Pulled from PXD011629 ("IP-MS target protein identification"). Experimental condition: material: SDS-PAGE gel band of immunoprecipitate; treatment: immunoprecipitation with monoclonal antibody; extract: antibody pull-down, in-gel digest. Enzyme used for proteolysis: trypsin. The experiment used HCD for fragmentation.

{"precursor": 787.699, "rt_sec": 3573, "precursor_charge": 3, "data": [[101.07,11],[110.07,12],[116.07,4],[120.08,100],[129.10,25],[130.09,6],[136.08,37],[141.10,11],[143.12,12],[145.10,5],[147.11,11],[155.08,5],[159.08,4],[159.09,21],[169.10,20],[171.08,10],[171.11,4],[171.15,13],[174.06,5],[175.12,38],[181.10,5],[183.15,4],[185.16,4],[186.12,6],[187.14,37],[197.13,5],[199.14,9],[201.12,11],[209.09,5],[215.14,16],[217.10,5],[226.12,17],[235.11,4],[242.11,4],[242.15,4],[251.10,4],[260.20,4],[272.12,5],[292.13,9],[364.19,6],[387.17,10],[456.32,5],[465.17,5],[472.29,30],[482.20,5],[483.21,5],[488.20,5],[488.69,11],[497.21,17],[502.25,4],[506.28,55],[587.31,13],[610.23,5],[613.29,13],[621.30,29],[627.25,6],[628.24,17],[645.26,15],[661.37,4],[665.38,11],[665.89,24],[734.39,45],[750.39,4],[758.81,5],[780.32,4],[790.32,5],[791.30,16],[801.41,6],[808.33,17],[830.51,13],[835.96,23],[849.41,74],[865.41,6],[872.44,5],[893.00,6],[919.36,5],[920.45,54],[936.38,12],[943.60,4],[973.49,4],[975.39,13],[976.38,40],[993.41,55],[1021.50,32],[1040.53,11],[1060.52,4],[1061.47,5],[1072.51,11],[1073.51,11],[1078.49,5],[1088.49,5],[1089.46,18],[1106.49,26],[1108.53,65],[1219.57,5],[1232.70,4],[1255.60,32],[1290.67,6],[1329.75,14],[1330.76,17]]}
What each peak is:
* 175.12 = y_1 +R
* 506.28 = y_4 +SML
* 621.30 = y_5 +D
* 734.39 = y_6 +L
* 849.41 = y_7 +D
* 920.45 = y_8 +A
* 1021.50 = y_9 +T
* 1108.53 = y_10 +S
* 1255.60 = y_11 +F
* 482.20 = b_4
* 645.26 = b_5 +Y
* 808.33 = b_6 +Y
* 936.38 = b_7 +Q
* 993.41 = b_8 +G
* 497.21 = b_8(2+)
* 1106.49 = b_9 +L
* 502.25 = y_9-H2O(2+)
* 465.17 = b_4-NH3
* 627.25 = b_5-H2O
* 628.24 = b_5-NH3
* 790.32 = b_6-H2O
* 791.30 = b_6-NH3
* 919.36 = b_7-NH3
* 975.39 = b_8-H2O
* 976.38 = b_8-NH3
* 488.20 = b_8-H2O(2+)
* 488.69 = b_8-NH3(2+)
* 1088.49 = b_9-H2O
* 1089.46 = b_9-NH3
* 101.07 = a_1
* 1078.49 = a_9
* 143.12 = internal GL-CO
* 171.11 = internal GL
* 217.10 = internal FS-H2O
* 235.11 = internal FS
* 292.13 = internal YQ
* 110.07 = imm. H
* 120.08 = imm. F
* 136.08 = imm. Y
Suggested sequence: QDHTYYQGLFSTADLDSMLR (prob. 99%)
Theoretical neutral mass: 2360.0743 Da; Intensity explained: 62%; Backbone bonds with an ion: 14 of 19; Organism: Homo sapiens; Neutral mass: 2360.075 Da; Stretches of unproven order: Q1-T4, S17-L19